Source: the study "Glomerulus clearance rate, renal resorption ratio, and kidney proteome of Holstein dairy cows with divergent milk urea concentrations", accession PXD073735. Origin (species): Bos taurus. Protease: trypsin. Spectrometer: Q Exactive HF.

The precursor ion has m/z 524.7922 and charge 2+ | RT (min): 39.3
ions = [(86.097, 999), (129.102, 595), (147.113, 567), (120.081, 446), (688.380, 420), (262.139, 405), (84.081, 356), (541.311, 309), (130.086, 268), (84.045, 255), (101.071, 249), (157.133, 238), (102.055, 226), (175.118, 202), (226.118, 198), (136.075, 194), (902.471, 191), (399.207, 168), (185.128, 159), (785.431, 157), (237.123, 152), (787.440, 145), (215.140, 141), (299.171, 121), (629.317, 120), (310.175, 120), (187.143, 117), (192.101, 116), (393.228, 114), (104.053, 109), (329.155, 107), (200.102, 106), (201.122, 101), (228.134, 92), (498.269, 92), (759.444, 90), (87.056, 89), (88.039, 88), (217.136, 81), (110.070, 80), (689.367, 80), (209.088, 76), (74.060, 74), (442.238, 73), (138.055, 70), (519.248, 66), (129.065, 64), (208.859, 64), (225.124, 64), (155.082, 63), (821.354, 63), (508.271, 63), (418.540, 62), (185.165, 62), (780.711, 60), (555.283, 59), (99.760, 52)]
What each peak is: 84.081 = imm K-NH3, 86.097 = imm L/I, 88.039 = imm D, 120.081 = imm F, 129.102 = y1-H2O, 130.086 = y1-NH3, 147.113 = y1, 262.139 = y2, 329.155 = b3, 442.238 = b4, 508.271 = y4, 541.311 = b5, 688.380 = b6, 759.444 = a7, 787.440 = b7, 902.471 = b8
Best match: RGDIVFVDK, firm, 99%
Formula: C47H77N13O14; Monoisotopic mass: 1047.5713 Da; Intensity explained: 52%; Bonds covered: 6 of 8; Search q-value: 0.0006; Observed mass: 1047.570 Da; Order not fixed by the main ion series: R1-D3